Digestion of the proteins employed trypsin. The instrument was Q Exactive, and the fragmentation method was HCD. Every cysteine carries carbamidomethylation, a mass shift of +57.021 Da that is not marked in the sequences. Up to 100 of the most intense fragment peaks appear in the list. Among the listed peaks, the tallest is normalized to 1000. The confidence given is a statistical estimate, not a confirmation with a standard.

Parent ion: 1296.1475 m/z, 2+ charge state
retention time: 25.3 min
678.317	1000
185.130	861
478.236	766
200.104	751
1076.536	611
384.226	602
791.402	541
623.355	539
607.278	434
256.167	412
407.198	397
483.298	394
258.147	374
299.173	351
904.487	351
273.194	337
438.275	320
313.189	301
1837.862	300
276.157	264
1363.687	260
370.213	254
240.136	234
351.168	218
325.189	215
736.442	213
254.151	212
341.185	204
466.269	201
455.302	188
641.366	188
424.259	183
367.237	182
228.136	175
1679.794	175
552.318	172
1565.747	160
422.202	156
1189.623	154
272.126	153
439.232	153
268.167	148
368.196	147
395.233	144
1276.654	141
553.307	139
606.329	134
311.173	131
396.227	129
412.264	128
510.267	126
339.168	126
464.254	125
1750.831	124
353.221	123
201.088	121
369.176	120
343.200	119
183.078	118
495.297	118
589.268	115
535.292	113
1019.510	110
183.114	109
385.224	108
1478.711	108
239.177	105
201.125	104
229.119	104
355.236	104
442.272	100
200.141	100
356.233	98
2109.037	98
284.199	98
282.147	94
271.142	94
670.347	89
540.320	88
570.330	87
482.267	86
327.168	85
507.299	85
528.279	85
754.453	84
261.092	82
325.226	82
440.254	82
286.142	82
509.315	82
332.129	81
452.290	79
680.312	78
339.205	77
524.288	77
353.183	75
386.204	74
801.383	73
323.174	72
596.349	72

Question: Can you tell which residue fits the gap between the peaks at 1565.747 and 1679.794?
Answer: Observed 114.047, residue mass 114.043, matched to asparagine (N).

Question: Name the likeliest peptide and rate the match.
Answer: AIAQVGTISANSDSSIGDIIAEAMEK
Confidence: almost certain
Runners-up: none found

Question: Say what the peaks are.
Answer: 183.078 = internal-AE-H2O, 183.114 = internal-IS-H2O, 185.130 = b2, 200.104 = internal-AQ, 200.141 = internal-QV-CO, 201.088 = internal-AE, 201.125 = internal-IS, 228.136 = internal-QV, 229.119 = internal-DI, 256.167 = b3, 258.147 = y2-H2O, 261.092 = internal-ME, 272.126 = internal-AEA, 276.157 = y2, 286.142 = internal-IGD, 299.173 = internal-AQV, 313.189 = internal-IAQ, 332.129 = internal-EAM, 356.233 = a4, 384.226 = b4, 386.204 = internal-QVGT, 407.198 = y3, 455.302 = a5, 466.269 = b5-NH3, 478.236 = y4, 483.298 = b5, 540.320 = b6, 589.268 = y5-H2O, 607.278 = y5, 623.355 = b7-H2O, 641.366 = b7, 678.317 = y6, 736.442 = b8-H2O, 754.453 = b8, 791.402 = y7, 904.487 = y8, 1019.510 = y9, 1076.536 = y10, 1189.623 = y11, 1276.654 = y12, 1363.687 = y13, 1478.711 = y14, 1565.747 = y15, 1679.794 = y16, 1750.831 = y17, 1837.862 = y18

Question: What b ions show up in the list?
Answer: b2, b3, b4, b5, b6, b7 and b8.

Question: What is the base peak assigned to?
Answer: m/z: 678.317 | Ion: y6 | Description: the last 6 residues (AEAMEK), charge 1+

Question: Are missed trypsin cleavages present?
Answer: No site was missed.